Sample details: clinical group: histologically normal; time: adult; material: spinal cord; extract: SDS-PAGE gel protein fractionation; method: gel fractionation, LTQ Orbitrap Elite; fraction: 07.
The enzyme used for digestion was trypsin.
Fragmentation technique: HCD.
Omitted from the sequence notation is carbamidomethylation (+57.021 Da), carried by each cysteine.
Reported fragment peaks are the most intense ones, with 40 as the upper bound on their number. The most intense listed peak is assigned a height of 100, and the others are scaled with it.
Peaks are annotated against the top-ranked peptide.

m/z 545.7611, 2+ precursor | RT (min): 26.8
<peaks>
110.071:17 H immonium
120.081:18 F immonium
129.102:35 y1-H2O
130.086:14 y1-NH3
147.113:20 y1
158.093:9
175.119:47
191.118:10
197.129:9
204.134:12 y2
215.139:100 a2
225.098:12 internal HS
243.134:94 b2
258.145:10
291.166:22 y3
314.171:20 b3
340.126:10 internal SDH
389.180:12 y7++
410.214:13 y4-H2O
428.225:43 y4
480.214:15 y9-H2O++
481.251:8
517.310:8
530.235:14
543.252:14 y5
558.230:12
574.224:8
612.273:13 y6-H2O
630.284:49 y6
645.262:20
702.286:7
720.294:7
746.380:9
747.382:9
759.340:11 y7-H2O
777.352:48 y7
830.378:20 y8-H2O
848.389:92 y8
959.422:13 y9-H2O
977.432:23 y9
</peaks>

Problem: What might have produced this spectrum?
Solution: LEAFSDHSGK
Est. probability: 0.99

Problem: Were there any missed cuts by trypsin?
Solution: The peptide contains none.

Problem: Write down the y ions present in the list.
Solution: y1, y2, y3, y4, y5, y6, y7, y8 and y9.